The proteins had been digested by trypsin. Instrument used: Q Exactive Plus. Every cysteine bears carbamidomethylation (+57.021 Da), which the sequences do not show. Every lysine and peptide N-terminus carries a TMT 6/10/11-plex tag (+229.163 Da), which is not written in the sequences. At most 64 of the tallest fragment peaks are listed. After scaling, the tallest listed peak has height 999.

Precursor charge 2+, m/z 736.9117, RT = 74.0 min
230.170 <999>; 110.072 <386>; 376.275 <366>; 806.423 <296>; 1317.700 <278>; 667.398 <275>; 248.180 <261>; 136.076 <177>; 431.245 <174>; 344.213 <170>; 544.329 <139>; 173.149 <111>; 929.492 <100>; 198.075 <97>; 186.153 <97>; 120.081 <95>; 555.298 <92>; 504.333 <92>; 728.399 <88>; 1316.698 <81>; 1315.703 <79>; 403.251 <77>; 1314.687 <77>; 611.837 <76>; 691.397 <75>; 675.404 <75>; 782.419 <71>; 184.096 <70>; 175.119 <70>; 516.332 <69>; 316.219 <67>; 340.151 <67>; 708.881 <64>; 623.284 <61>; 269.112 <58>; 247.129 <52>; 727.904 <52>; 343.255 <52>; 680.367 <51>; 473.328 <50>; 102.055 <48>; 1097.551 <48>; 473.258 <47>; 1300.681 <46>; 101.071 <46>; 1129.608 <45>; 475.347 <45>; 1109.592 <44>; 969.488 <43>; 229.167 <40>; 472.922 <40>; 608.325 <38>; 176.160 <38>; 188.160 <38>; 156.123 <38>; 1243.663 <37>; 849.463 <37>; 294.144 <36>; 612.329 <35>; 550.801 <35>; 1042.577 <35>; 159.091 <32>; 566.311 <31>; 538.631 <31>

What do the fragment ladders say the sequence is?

A neutral mass of 1471.809 Da follows from the precursor at m/z 736.9117 with charge 2+.

Here is the y series, read from the C-terminus and starting from water plus a proton (19.018):
y1 376.275: +357.257 = K(+229.16)
y2 504.333: +128.058 = Q
y3 667.398: +163.065 = Y
y4 782.419: +115.021 = D
y5 929.492: +147.073 = F
y6 1042.577: +113.085 = L/I
y7 1129.608: +87.031 = S
Last y ion to whole peptide (MH+): 343.21 = N with the terminal +229.16

b series, N-terminal end first, starting from the mass of a proton (1.007):
b1 344.213: +343.206 = N with the terminal +229.16
b2 431.245: +87.032 = S
b3 544.329: +113.084 = L/I
b4 691.397: +147.068 = F
b5 806.423: +115.026 = D
b6 969.488: +163.065 = Y
b7 1097.551: +128.063 = Q
Delta mass, final b ion to full peptide (MH+ minus water): 357.25 = K(+229.16)

The matching sequence is NSLFDYQK, which has a calculated mass of 1471.808 Da. The masses do not tell L from I, so that choice is not read from the ladders.

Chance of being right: 99%
Annotated peaks: Q immonium = 101.071; F immonium = 120.081; Y immonium = 136.076; intact tag = 230.170; a1 = 316.219; b1 = 344.213; y1 = 376.275; a2 = 403.251; b2 = 431.245; y2 = 504.333; a3 = 516.332; b3 = 544.329; y3 = 667.398; b4 = 691.397; precursor-18^2 = 727.904; precursor-17^2 = 728.399; y4 = 782.419; b5 = 806.423; y5 = 929.492; b6 = 969.488; y6 = 1042.577; b7 = 1097.551; y7 = 1129.608